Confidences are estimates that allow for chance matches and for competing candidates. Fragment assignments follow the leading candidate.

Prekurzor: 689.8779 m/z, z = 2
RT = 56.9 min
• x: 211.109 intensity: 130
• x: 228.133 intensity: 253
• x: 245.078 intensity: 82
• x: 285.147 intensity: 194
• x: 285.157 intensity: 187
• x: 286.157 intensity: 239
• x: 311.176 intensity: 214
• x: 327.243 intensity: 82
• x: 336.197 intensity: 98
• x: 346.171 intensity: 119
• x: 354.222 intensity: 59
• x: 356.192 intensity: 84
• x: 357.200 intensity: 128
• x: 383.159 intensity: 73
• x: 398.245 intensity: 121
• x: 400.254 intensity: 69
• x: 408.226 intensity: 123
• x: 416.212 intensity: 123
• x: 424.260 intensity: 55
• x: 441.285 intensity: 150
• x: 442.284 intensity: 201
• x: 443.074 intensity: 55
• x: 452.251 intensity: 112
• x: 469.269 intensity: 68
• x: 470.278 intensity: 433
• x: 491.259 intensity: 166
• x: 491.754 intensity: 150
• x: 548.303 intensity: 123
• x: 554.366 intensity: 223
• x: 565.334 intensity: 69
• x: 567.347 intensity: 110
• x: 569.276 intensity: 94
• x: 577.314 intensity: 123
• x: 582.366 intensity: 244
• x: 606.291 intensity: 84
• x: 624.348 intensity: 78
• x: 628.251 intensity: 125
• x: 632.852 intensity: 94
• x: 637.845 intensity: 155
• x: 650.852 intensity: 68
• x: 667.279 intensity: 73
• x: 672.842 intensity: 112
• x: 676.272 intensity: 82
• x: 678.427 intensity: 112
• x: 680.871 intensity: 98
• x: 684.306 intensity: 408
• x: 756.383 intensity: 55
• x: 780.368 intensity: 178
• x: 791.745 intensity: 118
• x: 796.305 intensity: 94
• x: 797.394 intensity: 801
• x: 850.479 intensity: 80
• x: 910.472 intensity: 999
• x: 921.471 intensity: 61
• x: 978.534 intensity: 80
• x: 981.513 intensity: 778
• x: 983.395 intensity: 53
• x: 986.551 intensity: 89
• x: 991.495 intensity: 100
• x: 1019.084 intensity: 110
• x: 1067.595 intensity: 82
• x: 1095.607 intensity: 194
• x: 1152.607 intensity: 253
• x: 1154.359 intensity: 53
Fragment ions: [(569.276, "y4"), (684.306, "y5 +D"), (797.394, "y6 +I"), (910.472, "y7 +I"), (981.513, "y8 +A"), (491.259, "y8++"), (632.852, "y11++ +LGL"), (228.133, "b2 +NL"), (285.157, "b3 +G"), (398.245, "b4 +L"), (469.269, "b5 +A"), (582.366, "b6 +I"), (667.279, "y5-NH3"), (780.368, "y6-NH3"), (624.348, "y11-NH3++"), (211.109, "b2-NH3"), (452.251, "b5-NH3"), (565.334, "b6-NH3"), (678.427, "b7-NH3"), (441.285, "a5"), (554.366, "a6"), (680.871, "p-H2O++"), (245.078, "int. DE")]
Possible sequences:
1. NLGLAIIDEQHR [99%]
PTMs: none
Theoretical neutral mass: 1377.7365 Da
Bonds covered: 8 of 11
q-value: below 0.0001
Protein's organism: Flavobacterium johnsoniae
Residues whose order the peaks leave open: E9-R12

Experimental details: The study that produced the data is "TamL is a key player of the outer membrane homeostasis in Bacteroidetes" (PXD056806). Sample origin: Flavobacterium johnsoniae. Recorded for this sample: medium: CYE medium. Digestion enzyme: trypsin. Spectra from timsTOF Pro.